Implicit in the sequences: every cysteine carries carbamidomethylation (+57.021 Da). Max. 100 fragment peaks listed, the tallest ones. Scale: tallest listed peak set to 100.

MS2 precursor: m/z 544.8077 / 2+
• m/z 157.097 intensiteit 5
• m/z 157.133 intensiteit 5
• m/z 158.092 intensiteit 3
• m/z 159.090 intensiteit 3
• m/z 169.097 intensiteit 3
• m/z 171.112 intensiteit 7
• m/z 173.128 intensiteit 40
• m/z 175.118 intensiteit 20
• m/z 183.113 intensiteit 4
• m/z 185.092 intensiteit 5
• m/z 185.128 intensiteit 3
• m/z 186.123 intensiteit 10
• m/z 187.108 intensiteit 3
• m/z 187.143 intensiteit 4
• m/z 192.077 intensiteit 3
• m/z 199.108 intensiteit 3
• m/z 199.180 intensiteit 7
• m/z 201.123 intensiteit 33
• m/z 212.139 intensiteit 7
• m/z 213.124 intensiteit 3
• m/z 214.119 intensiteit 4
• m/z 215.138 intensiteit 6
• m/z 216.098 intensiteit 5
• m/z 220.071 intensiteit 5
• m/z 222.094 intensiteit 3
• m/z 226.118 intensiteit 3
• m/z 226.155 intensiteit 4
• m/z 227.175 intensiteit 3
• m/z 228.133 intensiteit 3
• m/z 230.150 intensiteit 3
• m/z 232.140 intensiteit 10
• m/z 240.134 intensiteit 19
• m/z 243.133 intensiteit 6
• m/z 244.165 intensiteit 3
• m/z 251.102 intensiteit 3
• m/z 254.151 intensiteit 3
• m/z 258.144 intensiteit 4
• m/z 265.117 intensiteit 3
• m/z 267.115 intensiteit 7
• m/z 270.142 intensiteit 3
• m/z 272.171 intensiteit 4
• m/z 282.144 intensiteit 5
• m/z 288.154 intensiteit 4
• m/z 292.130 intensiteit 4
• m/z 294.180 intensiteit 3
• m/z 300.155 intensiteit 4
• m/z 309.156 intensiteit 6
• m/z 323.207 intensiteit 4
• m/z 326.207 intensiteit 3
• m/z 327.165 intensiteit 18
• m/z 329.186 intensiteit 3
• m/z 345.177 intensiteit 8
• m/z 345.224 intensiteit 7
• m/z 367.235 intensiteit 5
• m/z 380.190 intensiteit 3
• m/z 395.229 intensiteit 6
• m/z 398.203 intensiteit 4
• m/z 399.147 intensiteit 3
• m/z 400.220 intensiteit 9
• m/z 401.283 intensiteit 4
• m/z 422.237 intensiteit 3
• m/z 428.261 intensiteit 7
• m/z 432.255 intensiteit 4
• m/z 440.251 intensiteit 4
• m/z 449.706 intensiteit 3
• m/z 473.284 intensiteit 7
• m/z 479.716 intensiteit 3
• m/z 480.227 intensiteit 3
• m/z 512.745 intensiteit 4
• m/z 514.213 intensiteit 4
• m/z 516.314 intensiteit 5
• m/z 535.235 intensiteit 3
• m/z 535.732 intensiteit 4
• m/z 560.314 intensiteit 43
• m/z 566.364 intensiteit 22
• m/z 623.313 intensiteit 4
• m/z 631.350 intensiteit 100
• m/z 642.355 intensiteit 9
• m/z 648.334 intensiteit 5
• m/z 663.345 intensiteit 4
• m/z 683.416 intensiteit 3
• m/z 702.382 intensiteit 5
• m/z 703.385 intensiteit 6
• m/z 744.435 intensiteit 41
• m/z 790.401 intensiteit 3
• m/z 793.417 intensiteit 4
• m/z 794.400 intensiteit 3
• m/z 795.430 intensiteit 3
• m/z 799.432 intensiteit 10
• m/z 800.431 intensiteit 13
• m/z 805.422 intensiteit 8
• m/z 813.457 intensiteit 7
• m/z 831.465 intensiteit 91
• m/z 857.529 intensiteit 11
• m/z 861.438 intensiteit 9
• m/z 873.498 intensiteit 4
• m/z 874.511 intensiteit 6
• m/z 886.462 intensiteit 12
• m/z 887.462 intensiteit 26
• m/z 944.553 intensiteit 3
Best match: GSISLASQLGR
Estimated probability: 99%
Molecular formula: C45H81N15O16
Theoretical neutral mass: 1087.5986 Da
Backbone bonds with an ion: 9 of 10
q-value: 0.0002
Order not fixed by the main ion series: G1-S2
Peak annotations:
175.118,y1+
232.140,y2+
345.224,y3+
473.284,y4+
560.314,y5+
631.350,y6+
744.435,y7+
831.465,y8+
944.553,y9+
258.144,b3+
345.177,b4+
158.092,y1-NH3+
813.457,y8-H2O+
240.134,b3-H2O+
327.165,b4-H2O+
440.251,b5-H2O+
230.150,a3+
157.133,int(LA-CO)
171.112,int(LG)
185.128,int(LA)
216.098,int(SQ)
400.220,int(LASQ)
Likely co-fragmented peptide: TVSPADDILR/2 at m/z 543.79, with b2+ 201.123, b3+ 288.154, y3+ 401.283, y4+ 516.314, y7+ 799.432, y8+ 886.462

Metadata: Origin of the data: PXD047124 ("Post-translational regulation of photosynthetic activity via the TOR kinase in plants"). The sample analysed here came from Nicotiana benthamiana. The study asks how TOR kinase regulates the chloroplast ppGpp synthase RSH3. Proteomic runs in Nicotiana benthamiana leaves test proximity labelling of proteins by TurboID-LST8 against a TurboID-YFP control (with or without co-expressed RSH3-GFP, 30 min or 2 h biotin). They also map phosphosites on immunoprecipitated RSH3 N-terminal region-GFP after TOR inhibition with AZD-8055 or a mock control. Experimental condition: material: leaf. Digestion: trypsin. MS instrument: Q Exactive | fragmentation: HCD.